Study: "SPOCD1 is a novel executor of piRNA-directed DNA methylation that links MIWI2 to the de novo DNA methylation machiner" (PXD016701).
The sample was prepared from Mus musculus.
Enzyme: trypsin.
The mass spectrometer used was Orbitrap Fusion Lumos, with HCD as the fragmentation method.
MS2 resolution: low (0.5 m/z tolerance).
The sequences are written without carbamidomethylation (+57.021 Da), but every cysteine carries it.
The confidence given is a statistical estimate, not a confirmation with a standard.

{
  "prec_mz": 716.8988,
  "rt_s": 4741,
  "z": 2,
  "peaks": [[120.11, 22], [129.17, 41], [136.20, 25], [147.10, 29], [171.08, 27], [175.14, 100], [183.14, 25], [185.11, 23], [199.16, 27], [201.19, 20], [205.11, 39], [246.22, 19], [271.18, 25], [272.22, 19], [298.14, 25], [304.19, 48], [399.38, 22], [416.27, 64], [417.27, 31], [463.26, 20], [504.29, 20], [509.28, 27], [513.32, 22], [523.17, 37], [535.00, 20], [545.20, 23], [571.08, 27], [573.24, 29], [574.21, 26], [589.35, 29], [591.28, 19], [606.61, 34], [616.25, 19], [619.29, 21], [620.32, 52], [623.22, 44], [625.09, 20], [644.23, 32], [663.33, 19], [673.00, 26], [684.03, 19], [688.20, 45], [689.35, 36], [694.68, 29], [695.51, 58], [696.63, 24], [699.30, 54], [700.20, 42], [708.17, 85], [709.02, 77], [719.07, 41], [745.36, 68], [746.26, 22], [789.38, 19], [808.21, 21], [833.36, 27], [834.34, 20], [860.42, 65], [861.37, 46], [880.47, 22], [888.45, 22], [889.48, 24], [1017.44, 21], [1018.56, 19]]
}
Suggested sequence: GFVLRDTVEQLR - 99%
Molecular formula: C63H105N19O19; Calculated monoisotopic mass: 1431.7834 Da; Explained intensity: 35%; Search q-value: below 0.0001; From protein: Methionine--tRNA ligase, cytoplasmic (Mars1, Q68FL6); Species: Mus musculus; Observed mass: 1431.783 Da
Assigned peaks: F immonium = 120.11, y1 = 175.14, b2 = 205.11, y2-NH3 = 271.18, b3 = 304.19, y3 = 416.27, y4 = 545.20, b5 or b10++ = 573.24, y5 = 644.23, prec-H2O++ = 708.17, y6 = 745.36, y6 M+1 = 746.26, b7 = 789.38, y7 = 860.42, y7 M+1 = 861.37, b8 = 888.45, b9 = 1017.44